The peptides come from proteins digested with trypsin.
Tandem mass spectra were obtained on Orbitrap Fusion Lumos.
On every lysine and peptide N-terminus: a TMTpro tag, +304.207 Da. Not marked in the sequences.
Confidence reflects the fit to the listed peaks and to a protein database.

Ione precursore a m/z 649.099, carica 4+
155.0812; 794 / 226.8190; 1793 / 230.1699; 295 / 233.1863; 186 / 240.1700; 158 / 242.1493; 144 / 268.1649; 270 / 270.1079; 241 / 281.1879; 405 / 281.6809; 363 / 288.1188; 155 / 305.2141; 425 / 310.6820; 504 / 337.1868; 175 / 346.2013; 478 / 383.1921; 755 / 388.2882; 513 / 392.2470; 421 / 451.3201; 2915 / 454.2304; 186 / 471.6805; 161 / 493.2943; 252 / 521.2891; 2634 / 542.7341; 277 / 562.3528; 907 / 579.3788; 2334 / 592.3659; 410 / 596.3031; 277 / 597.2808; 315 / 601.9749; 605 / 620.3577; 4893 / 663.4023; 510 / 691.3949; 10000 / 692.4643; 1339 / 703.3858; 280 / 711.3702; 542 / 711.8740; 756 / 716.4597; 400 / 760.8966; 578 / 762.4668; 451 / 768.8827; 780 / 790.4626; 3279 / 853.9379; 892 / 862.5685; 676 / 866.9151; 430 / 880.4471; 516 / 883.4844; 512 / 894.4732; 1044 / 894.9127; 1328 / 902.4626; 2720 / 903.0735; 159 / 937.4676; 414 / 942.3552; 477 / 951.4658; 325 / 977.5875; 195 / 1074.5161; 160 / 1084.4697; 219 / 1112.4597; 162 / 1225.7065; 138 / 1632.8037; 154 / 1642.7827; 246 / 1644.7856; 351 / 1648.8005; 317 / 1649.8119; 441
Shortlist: {"SEVAVPGIDASTFDGIIQK, carrying a potassium ion in place of a proton (+37.956 Da) at an undetermined site": "90%"}
Peak identities:
691.3949 b4+
620.3577 b3+
790.4626 b5+
451.3201 y1+
902.4626 y14++
521.2891 b2+
579.3788 y2+
692.4643 y3+
562.3528 y2-NH3+
853.9379 y13++
155.0812 int PG
768.8827 y11++
862.5685 y5+
663.4023 a4+
762.4668 a5+
305.2141 tag ion
392.2470 b1+
592.3659 a3+
281.6809 y2-NH3++
268.1649 int AVP
493.2943 a2+
977.5875 y6+
242.1493 int IQ
1225.7065 y8+